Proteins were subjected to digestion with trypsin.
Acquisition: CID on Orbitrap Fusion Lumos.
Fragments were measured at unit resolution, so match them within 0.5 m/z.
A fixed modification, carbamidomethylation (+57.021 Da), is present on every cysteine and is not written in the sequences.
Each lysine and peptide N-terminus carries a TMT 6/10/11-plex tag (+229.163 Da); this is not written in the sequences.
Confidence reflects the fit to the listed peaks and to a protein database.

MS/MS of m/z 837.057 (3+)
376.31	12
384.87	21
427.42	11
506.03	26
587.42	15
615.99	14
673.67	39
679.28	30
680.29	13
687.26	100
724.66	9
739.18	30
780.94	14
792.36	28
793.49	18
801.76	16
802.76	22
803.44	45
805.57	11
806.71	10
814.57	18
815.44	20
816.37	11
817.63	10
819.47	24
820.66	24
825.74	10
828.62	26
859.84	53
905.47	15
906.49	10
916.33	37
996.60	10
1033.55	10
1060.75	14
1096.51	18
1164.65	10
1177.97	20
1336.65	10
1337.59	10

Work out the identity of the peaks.
y5 (679.28), y6 +I (792.36), y7 +L (905.47), y8 +Q (1033.55), y9 +M (1164.65), y11 +GD (1336.65), b5(2+) (384.87), b7(2+) +IE (506.03), b8(2+) +Y (587.42), b9(2+) +G (615.99), b10(2+) +D (673.67), b11(2+) +M (739.18), b12(2+) +Q (802.76), b13(2+) +L (859.84), b14(2+) +I (916.33), b16(2+) +CE (1060.75), b18(2+) +AY (1177.97), y5 iso1 (680.29), y6 iso1 (793.49), y7 iso1 (906.49), y11 iso1 (1337.59)

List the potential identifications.
  MVHNGIEYGDMQLICEAYH (confidence 0.99)

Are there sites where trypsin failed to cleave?
None were missed.

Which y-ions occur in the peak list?
y5, y6, y7, y8, y9 and y11.

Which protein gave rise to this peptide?
6-phosphogluconate dehydrogenase, decarboxylating (PGD, P52209), residues 185 to 203.

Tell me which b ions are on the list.
b5, b7, b8, b9, b10, b11, b12, b13, b14, b16 and b18.